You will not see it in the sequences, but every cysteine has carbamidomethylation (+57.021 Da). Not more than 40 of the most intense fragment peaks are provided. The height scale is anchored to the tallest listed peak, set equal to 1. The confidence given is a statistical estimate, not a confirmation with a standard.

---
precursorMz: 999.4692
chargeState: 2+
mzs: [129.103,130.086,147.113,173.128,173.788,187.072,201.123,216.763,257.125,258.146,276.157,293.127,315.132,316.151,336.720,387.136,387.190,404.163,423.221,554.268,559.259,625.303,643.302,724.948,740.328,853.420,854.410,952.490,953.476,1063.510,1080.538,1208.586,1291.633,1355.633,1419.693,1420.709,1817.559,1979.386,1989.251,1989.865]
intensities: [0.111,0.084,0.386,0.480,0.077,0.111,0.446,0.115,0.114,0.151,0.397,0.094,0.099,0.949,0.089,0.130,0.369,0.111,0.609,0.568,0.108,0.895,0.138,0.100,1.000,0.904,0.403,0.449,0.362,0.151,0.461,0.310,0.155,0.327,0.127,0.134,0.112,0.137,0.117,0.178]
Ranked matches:
  SLDAQQM(ox)QQVLDAMFEK (secure, 99%)
Precursor error: +0.2 ppm
Intensity explained: 82%
Stretches of unproven order: S1-L2
Assigned peaks:
- y1-H2O, 129.103
- y1-NH3, 130.086
- y1, 147.113
- a2, 173.128
- internal DA, 187.072
- b2, 201.123
- internal QQ, 257.125
- y2-H2O, 258.146
- y2, 276.157
- internal DAQ, 315.132
- b3, 316.151
- b4, 387.190
- y3, 423.221
- y4, 554.268
- y5, 625.303
- b6, 643.302
- y6, 740.328
- y7, 853.420
- y8, 952.490
- y9-NH3, 1063.510
- y9, 1080.538
- y10, 1208.586
- y11-CH4SO, 1291.633
- y11, 1355.633
- y12-CH4SO, 1419.693
- y12-CH4SO isotope, 1420.709

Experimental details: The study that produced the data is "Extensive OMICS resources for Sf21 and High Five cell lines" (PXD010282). Species listed for the study: Spodoptera frugiperda and Trichoplusia ni. Sample details: strain: High Five; material: cells; extract: tryptic peptides, high pH reversed-phase prefractionated; method: MaxQuant Andromeda peak list, HCD FTMS. For digestion, trypsin was used. Note that fragments of known charge are reported as if singly charged.